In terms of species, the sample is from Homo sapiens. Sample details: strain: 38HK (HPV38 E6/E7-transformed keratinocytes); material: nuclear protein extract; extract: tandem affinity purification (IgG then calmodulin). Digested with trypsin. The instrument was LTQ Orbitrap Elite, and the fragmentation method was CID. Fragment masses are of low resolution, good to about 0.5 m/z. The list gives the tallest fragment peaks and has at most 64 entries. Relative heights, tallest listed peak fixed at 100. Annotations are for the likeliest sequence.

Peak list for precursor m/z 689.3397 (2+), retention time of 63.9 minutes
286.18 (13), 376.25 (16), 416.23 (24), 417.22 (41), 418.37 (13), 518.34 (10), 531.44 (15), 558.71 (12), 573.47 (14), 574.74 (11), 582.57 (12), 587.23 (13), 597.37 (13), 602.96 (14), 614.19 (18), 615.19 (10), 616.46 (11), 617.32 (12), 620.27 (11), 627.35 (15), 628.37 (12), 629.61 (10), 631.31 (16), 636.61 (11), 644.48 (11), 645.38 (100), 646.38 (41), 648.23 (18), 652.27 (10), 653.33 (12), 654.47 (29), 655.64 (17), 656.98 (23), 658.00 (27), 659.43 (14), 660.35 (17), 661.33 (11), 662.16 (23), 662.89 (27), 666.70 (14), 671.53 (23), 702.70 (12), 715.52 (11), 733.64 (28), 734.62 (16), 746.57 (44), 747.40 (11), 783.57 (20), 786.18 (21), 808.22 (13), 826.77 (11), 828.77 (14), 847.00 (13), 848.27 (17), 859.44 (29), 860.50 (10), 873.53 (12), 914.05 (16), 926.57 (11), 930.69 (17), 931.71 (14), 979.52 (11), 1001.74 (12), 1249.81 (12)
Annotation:
m/z 531.44: y4
m/z 645.38: y5
m/z 746.57: y6
m/z 859.44: y7
m/z 930.69: y8
m/z 1001.74: y9
m/z 733.64: b7
m/z 715.52: b7-H2O
m/z 646.38: y5 13C
m/z 734.62: b7 13C
m/z 747.40: y6 13C
m/z 860.50: y7 13C
Likeliest peptide: N[Deamidated]NFAALTNLQDR
Estimated confidence: 50%
Runners-up: NN[Deamidated]FAALTNLQDR, 25%